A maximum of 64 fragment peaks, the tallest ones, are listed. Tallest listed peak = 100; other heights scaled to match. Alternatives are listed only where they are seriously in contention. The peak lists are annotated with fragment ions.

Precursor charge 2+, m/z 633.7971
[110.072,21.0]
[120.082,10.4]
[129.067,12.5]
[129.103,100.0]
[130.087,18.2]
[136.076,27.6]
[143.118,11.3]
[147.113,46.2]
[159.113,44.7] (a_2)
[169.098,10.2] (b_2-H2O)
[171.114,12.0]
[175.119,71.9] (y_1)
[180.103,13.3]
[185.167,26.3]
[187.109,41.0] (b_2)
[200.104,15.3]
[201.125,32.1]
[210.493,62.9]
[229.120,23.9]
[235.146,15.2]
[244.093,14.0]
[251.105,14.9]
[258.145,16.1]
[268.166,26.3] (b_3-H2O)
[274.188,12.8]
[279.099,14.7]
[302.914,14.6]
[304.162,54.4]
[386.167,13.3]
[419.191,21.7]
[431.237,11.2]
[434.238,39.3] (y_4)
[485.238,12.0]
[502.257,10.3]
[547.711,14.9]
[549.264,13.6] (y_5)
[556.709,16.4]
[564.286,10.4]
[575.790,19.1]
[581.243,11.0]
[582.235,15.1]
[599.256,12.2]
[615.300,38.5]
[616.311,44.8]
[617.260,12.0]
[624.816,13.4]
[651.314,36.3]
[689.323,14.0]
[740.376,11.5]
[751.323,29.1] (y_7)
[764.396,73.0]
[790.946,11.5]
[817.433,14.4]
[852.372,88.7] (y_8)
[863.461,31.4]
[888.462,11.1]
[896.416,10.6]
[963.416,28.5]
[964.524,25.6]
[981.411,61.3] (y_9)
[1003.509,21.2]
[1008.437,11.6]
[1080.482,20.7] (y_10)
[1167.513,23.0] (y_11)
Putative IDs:
1. VSVETSDDGTTR [99%]
Modified residues: none
Calculated mass: 1265.5735 Da
Cleavages seen: 8 of 11
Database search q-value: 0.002
Neutral mass: 1265.580 Da

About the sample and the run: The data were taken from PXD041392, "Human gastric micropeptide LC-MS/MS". Species of origin: Homo sapiens. Proteins were proteolysed with trypsin. Spectra were acquired by HCD fragmentation; the instrument was Orbitrap Fusion Lumos.